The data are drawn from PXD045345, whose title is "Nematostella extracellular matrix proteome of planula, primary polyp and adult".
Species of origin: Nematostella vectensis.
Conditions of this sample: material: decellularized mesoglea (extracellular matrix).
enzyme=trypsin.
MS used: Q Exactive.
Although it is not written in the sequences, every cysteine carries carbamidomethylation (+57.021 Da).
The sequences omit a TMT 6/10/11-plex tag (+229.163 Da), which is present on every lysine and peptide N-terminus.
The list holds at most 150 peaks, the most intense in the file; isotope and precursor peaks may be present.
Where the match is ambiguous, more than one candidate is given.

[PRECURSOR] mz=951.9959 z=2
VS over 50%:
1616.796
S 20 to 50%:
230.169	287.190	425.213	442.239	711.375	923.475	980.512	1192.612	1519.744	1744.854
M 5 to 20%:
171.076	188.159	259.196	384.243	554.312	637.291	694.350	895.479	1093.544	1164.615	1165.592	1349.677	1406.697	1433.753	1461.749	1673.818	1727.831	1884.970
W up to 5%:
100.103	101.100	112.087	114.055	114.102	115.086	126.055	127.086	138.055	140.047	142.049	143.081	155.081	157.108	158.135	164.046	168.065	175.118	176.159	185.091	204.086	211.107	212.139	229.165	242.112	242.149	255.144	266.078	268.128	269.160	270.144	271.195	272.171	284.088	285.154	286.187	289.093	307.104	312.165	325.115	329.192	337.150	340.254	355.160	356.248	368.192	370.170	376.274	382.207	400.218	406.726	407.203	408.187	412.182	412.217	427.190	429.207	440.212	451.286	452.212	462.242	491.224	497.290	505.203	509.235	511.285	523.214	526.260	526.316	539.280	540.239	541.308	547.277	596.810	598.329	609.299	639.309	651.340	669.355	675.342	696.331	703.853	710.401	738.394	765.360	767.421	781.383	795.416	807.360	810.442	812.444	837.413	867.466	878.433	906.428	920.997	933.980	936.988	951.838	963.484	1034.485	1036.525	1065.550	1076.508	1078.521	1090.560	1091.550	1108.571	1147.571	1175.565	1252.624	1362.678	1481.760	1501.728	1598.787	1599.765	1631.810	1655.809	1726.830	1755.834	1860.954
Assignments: 175.118 = y1, 272.171 = y2, 329.192 = y3, 442.239 = y4, 541.308 = y5, 598.329 = y6, 711.375 = y7, 810.442 = y8, 867.466 = y9, 980.512 = y10, 1108.571 = y11, 1165.592 = y12, 1252.624 = y13, 1349.677 = y14, 675.342 = y14(2+), 1406.697 = y15, 703.853 = y15(2+), 1519.744 = y16, 1616.796 = y17, 287.190 = b1, 384.243 = b2, 497.290 = b3, 554.312 = b4, 738.394 = b6, 795.416 = b7, 923.475 = b8, 1036.525 = b9, 1093.544 = b10, 1192.612 = b11, 1362.678 = b13, 1461.749 = b14, 1631.810 = b16, 157.108 = y1-H2O, 255.144 = y2-NH3, 312.165 = y3-NH3, 425.213 = y4-NH3, 694.350 = y7-NH3, 963.484 = y10-NH3, 1091.550 = y11-NH3, 1501.728 = y16-H2O, 1598.787 = y17-H2O, 1599.765 = y17-NH3, 1076.508 = b10-NH3, 259.196 = a1, 356.248 = a2, 526.316 = a4, 710.401 = a6, 767.421 = a7, 895.479 = a8, 1065.550 = a10, 1164.615 = a11, 1433.753 = a14, 127.086 = int. GP-CO, 143.081 = int. P[Oxidation]G-CO, 155.081 = int. GP, 171.076 = int. P[Oxidation]G, 185.091 = int. PS, 211.107 = int. PP[Oxidation], 242.112 = int. QP[Oxidation], 268.128 = int. PP[Oxidation]G, 270.144 = int. P[Oxidation]GV, 355.160 = int. P[Oxidation]GPS, 370.170 = int. PSGQ, 412.182 = int. P[Oxidation]GPSG, 440.212 = int. P[Oxidation]GVP[Oxidation]G, 452.212 = int. PP[Oxidation]GPS, 509.235 = int. PP[Oxidation]GPSG, 539.280 = int. P[Oxidation]GVP[Oxidation]GV, 540.239 = int. P[Oxidation]GPSGQ, 112.087 = imm R-NH3, 230.169 = whole tag
ID: GPP[Oxidation]GPSGQP[Oxidation]GVP[Oxidation]GVP[Oxidation]GPR 0.90
Modified residues: oxidation on P3, oxidation on P9, oxidation on P12 and oxidation on P15
Precursor error: -1.4 ppm
Matched intensity: 77%
Bonds covered: 17 of 17
Neutral mass: 1901.977 Da